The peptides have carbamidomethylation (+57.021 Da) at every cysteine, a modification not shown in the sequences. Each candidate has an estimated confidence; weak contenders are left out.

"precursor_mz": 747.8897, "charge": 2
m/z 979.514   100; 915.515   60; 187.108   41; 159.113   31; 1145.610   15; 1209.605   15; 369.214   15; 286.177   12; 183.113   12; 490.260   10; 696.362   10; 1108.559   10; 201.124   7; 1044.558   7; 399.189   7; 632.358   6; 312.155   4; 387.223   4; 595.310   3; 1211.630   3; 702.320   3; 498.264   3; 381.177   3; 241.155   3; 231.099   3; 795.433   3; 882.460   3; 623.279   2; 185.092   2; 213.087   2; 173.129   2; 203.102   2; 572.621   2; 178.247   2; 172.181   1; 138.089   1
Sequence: SVVTEPSVTSM(ox)TIK (99%)
Modified residues: oxidation on M11 | Mass error: +0.1 ppm | Bonds covered: 8 of 13 | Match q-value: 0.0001 | Stretches of unproven order: S1-V2, S10-K14
Fragment annotation: 979.514 [y9] | 915.515 [y9-CH4SO] | 187.108 [b2] | 159.113 [a2] | 1145.610 [y11-CH4SO] | 1209.605 [y11] | 369.214 [b4-H2O] | 286.177 [b3] | 183.113 [int. VT-H2O] | 490.260 [y9^2] | 696.362 [y6] | 1108.559 [y10] | 201.124 [int. VT] | 1044.558 [y10-CH4SO] | 632.358 [y6-CH4SO] | 387.223 [b4] | 595.310 [y5] | 231.099 [int. TE] | 795.433 [y7] | 882.460 [y8] | 185.092 [int. PS] | 213.087 [int. TE-H2O] | 173.129 [int. VT-CO] | 203.102 [int. TE-CO]

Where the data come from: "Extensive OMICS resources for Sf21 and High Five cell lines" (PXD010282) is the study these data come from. Species listed for the study: Spodoptera frugiperda and Trichoplusia ni. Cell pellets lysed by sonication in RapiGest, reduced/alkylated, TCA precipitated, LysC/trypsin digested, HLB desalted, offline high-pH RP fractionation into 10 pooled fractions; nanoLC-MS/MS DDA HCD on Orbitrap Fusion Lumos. Sample details: strain: High Five; material: cells; extract: tryptic peptides, high pH reversed-phase prefractionated; method: MaxQuant Andromeda peak list, HCD FTMS. Cleaved with trypsin. Fragment m/z values are singly charged equivalents where a charge could be assigned, and as recorded otherwise.